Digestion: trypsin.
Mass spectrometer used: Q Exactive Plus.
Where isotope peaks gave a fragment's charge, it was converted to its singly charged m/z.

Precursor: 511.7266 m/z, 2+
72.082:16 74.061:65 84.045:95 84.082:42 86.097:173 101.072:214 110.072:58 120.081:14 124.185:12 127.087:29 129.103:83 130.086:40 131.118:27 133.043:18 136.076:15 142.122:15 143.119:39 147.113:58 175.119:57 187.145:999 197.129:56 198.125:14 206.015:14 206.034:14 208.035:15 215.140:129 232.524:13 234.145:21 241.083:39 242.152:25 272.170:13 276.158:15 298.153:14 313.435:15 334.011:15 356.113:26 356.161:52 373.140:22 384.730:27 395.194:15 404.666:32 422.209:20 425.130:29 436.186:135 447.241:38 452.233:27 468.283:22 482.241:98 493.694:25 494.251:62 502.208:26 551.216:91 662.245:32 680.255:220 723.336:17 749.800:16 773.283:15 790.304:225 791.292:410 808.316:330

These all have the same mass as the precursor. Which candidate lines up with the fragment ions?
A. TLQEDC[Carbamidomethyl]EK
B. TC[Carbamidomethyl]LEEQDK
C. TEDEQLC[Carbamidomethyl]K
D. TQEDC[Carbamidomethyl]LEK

Result: A, TLQEDC[Carbamidomethyl]EK.

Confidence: confident
Peak labels: 74.061 [a(1)] | 84.045 [E-H2O immonium] | 84.082 [K-NH3 immonium] | 86.097 [L/I immonium] | 101.072 [Q immonium] | 129.103 [y(1)-H2O] | 130.086 [y(1)-NH3] | 133.043 [C(cam) immonium] | 147.113 [y(1)] | 187.145 [a(2)] | 197.129 [b(2)-H2O] | 215.140 [b(2)] | 242.152 [LQ internal] | 276.158 [y(2)] | 404.666 [y(6)²⁺] | 436.186 [y(3)] | 551.216 [y(4)] | 662.245 [y(5)-H2O] | 680.255 [y(5)] | 790.304 [y(6)-H2O] | 791.292 [y(6)-NH3] | 808.316 [y(6)]